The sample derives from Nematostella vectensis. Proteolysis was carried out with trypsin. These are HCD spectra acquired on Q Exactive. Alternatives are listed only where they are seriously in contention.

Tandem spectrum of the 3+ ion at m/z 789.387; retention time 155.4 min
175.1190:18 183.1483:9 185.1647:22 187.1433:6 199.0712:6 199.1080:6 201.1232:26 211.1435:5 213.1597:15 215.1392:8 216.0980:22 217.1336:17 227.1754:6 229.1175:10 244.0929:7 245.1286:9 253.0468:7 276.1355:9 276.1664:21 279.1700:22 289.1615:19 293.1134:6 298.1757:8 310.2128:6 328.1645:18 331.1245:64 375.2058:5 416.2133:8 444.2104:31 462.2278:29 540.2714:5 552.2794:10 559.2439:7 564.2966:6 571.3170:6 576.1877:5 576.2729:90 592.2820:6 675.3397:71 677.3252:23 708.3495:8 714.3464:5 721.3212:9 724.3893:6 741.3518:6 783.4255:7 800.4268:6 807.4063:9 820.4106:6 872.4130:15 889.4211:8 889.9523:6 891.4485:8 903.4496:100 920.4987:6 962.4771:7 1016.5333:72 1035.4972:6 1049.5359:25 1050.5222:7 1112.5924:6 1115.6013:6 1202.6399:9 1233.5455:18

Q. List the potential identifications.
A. TNDLPISMYESVIDLVNGETR
Reliability: 0.99

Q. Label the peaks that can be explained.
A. 175.1190 = y(1) | 276.1664 = y(2) | 462.2278 = y(4) | 576.2729 = y(5) | 675.3397 = y(6) | 903.4496 = y(8) | 1016.5333 = y(9) | 1115.6013 = y(10) | 1202.6399 = y(11) | 216.0980 = b(2) | 331.1245 = b(3) | 444.2104 = b(4) | 872.4130 = b(8) | 1035.4972 = b(9) | 559.2439 = y(5)-17 | 199.0712 = b(2)-17 | 1233.5455 = b(11)-18 | 416.2133 = a(4) | 183.1483 = int(LP-28) | 185.1647 = int(VI-28) | 201.1232 = int(IS) | 211.1435 = int(LP) | 213.1597 = int(VI) | 229.1175 = int(DL) | 293.1134 = int(YE) | 298.1757 = int(PIS) | 592.2820 = int(PISMY) | 721.3212 = int(PISMYE)

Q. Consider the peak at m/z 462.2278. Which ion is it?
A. Ion y(4) is the peak at m/z 462.2278: the last 4 residues (GETR), charge 1+.